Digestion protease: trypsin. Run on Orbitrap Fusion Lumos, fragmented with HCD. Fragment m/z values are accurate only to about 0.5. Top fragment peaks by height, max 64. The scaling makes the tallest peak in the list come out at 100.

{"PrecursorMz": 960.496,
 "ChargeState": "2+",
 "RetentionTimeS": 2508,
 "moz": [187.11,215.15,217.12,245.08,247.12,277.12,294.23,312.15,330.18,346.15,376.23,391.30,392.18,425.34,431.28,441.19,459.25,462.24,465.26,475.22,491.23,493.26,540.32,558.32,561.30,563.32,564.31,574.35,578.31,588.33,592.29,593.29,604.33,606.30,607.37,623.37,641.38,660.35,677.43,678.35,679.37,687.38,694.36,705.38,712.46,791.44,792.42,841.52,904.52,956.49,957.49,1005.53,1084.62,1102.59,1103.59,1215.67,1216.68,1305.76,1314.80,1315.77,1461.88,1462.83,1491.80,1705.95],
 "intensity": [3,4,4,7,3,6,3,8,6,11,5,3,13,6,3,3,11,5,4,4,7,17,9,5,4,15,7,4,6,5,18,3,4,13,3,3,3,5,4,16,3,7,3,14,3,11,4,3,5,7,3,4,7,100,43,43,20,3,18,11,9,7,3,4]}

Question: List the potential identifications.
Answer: ITDEFVLPTIIDTAEDK
Estimated probability: 0.99

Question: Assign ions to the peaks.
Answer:
| m/z | ion |
|---|---|
| 187.11 | a2 |
| 215.15 | b2 |
| 245.08 | y2-NH3 |
| 312.15 | b3-H2O |
| 330.18 | b3 |
| 391.30 | y3 |
| 431.28 | a4 |
| 441.19 | b4-H2O |
| 459.25 | b4 |
| 462.24 | y4 |
| 563.32 | y5 |
| 564.31 | y5 iso1 |
| 578.31 | a5 |
| 588.33 | b5-H2O |
| 606.30 | b5 |
| 607.37 | b5 iso1 |
| 660.35 | y6-H2O |
| 677.43 | a6 |
| 678.35 | y6 |
| 679.37 | y6 iso1 |
| 687.38 | b6-H2O |
| 705.38 | b6 |
| 791.44 | y7 |
| 792.42 | y7 iso1 |
| 904.52 | y8 |
| 1005.53 | y9 |
| 1084.62 | y10-H2O |
| 1102.59 | y10 |
| 1103.59 | y10 iso1 |
| 1215.67 | y11 |
| 1216.68 | y11 iso1 |
| 1314.80 | y12 |
| 1315.77 | y12 iso1 |
| 1461.88 | y13 |
| 1462.83 | y13 iso1 |
| 1705.95 | y15 |

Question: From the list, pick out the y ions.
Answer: y3, y4, y5, y6, y7, y8, y9, y10, y11, y12, y13 and y15.